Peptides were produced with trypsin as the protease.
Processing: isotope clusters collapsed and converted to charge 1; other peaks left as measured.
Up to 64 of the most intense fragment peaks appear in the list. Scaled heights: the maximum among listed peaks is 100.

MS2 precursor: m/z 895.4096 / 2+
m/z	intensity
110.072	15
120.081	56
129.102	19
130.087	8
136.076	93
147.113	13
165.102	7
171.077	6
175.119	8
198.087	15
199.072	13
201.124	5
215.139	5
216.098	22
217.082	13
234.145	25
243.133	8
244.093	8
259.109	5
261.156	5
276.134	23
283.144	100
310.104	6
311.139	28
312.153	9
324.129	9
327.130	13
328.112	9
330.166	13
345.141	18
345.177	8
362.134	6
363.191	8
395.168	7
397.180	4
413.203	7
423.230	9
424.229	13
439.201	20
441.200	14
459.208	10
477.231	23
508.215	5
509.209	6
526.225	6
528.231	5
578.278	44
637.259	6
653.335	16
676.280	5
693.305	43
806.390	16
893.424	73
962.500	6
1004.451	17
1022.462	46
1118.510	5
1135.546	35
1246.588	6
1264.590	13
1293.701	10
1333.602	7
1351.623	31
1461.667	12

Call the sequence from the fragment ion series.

In neutral form, the 2+ precursor at m/z 895.4096 has a mass of 1788.805 Da.

y-ion series, C-terminus onward, starting at 19.018 (water plus a proton):
y1 147.113: +128.095 = K
y2 234.145: +87.032 = S
y3 363.191: +129.046 = E
y4 477.231: +114.040 = N
y5 578.278: +101.047 = T
y6 693.305: +115.027 = D
y7 806.390: +113.085 = L/I
y8 893.424: +87.034 = S
y9 1022.462: +129.038 = E
y10 1135.546: +113.084 = L/I
y11 1264.590: +129.044 = E
y12 1351.623: +87.033 = S
Last y -> MH+ (whole peptide): 438.19 = a gap (residues unknown)

The b series is read from the N-terminus and starts from a proton (1.007):
b2 311.139: +310.132 = perhaps F + Y (order unknown)
b3 439.201: +128.062 = Q
b4 526.225: +87.024 = S

The steps fix <gap 310.132>QSELESLDTNESK, where a mass stands for residues that they leave open. L = Leu or Ile.

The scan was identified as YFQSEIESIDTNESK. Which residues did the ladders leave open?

310.132: YF, 310.132 by calculation
Calculated mass 1788.805 Da; observed 1788.805 Da.

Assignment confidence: 99%
Matched peaks: 120.081: imm. F; 129.102: y(1)-H2O; 130.087: y(1)-NH3; 136.076: imm. Y; 147.113: y(1); 198.087: QS-H2O internal; 199.072: SE-H2O internal; 201.124: SI internal; 215.139: EI-CO internal; 216.098: QS internal; 217.082: SE internal; 234.145: y(2); 243.133: EI internal; 244.093: NE internal; 276.134: FQ internal; 283.144: a(2); 311.139: b(2); 312.153: SEI-H2O internal; 327.130: QSE-H2O internal; 330.166: SEI internal; 345.141: QSE internal; 345.177: y(3)-H2O; 363.191: y(3); 439.201: b(3); 459.208: SEIE internal; 477.231: y(4); 508.215: b(4)-H2O; 509.209: b(4)-NH3; 526.225: b(4); 578.278: y(5); 637.259: b(5)-H2O; 676.280: y(6)-NH3; 693.305: y(6); 806.390: y(7); 893.424: y(8); 1004.451: y(9)-H2O; 1022.462: y(9); 1135.546: y(10); 1246.588: y(11)-H2O; 1264.590: y(11); 1333.602: y(12)-H2O; 1351.623: y(12); 1461.667: y(13)-H2O